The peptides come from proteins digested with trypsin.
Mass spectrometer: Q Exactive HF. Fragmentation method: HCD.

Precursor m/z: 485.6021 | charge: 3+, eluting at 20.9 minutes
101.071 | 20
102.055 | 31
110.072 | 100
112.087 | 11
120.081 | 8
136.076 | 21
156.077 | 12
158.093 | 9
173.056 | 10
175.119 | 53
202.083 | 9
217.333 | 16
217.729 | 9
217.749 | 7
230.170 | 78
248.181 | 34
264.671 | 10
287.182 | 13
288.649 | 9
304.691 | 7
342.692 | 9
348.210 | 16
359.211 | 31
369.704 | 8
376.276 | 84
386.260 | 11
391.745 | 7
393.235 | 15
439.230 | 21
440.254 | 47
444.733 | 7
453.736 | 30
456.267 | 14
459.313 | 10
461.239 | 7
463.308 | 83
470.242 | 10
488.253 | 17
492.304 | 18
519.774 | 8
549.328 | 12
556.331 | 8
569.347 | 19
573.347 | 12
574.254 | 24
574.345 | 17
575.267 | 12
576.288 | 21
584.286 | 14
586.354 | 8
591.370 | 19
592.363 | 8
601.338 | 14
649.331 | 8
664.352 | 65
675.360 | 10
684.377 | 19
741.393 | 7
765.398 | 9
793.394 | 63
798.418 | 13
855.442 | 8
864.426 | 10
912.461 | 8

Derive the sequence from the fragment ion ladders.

At charge 3+, a precursor m/z of 485.6021 gives a neutral mass of 1453.784 Da.

y series (read from the C-terminus; start 19.018, water plus a proton):
y1 376.276: +357.258 = K(+229.16)
y2 463.308: +87.032 = S
y3 591.370: +128.062 = Q
What is left from the last y ion to MH+: 863.42 = an unassigned stretch

Beginning at a proton (1.007), read the b ions from the N-terminus:
b1 393.235: +392.228 = Y with the terminal +229.16
b2 492.304: +99.069 = V
b3 549.328: +57.024 = G
b4 664.352: +115.024 = D
b5 793.394: +129.042 = E
b6 864.426: +71.032 = A
MH+ - H2O - last b ion: 572.36 = an unassigned stretch

The peptide assignment is [TMT6plex]-YVGDEAQSK[TMT6plex], for which the calculated mass is 1453.782 Da.

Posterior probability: 0.99
Peaks accounted for: y1 at 376.276 | y2 at 463.308 | y3 at 591.370 | y6²⁺ at 453.736 | b1 at 393.235 | b2 at 492.304 | b3 at 549.328 | b4 at 664.352 | b5 at 793.394 | b6 at 864.426 | y3-NH3 at 574.345 | y3-H2O²⁺ at 287.182 | y6-H2O²⁺ at 444.733 | a5 at 765.398 | Imm-Q at 101.071 | Imm-E at 102.055 | Imm-Y at 136.076 | intact tag at 230.170